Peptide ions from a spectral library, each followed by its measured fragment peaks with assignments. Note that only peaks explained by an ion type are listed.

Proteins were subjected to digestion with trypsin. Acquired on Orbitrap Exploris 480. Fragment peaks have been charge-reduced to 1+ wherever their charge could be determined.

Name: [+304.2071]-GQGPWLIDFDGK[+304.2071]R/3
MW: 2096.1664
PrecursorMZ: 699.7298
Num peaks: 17
120.0802 11 immonium F
175.1183 27 y1
305.2135 24 intact tag
362.2346 11 b1
490.2928 18 b2
547.3141 39 b3
664.4403 100 y3
830.4452 32 b5
926.5355 64 y5
943.5325 21 b6
1041.5635 17 y6
1154.6410 17 y7
1171.6394 12 b8
1267.7269 14 y8
1433.7321 10 b10
1607.8846 15 y11
2097.1638 98 prec
ID confidence: confident

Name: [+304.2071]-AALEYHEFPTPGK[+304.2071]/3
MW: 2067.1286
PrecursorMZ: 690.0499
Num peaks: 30
110.0707 100 immonium H
120.0803 7 immonium F
136.0752 21 immonium Y
171.1121 5 int PT-CO
199.1071 6 int PT
239.1135 2 int HE-CO
245.1277 2 int FP
249.0978 3 int HE-H2O
267.1081 5 int HE
273.1337 4 int YH-CO
301.1284 7 int YH
305.2133 11 intact tag
376.2503 7 b1
430.1704 7 int EYH
447.2874 12 b2
451.3188 22 y1
508.3401 9 y2
560.3712 12 b3
605.3923 88 y3
706.4393 10 y4
803.4924 30 y5
824.4808 14 a5
852.4755 84 b5
950.5590 7 y6
961.5397 15 a6
989.5343 41 b6
1090.5826 11 a7
1118.5767 53 b7
1237.6488 5 a8
1265.6450 8 b8
ID confidence: confident